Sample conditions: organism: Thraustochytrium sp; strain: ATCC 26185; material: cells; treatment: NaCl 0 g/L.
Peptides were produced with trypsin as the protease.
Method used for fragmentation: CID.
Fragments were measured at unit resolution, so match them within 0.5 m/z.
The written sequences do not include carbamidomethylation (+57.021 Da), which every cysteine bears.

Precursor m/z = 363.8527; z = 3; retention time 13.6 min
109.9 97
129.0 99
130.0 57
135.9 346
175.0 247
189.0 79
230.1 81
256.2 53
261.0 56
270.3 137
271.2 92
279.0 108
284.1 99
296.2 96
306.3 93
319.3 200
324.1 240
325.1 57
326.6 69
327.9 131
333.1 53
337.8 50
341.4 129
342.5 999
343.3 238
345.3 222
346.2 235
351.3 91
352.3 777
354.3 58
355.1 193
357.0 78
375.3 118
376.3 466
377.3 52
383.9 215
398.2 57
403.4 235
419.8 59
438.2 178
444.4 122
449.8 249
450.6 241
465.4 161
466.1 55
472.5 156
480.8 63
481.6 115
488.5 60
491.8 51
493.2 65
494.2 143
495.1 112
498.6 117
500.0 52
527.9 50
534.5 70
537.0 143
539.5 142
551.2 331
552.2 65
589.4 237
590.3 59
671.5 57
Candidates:
* CYNLYTKK (confidence 0.99)
PTMs: only the fixed ones
Theoretical neutral mass: 1088.5325 Da
Backbone bonds with an ion: 6 of 7
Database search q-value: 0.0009
Observed mass: 1088.536 Da
Fragment assignments: 270.3 = y4++; 296.2 = a2; 324.1 = b2; 376.3 = y3; 377.3 = y3 M+1; 383.9 = y6++; 438.2 = b3; 465.4 = y7++; 472.5 = b7++; 551.2 = b4; 552.2 = b4 M+1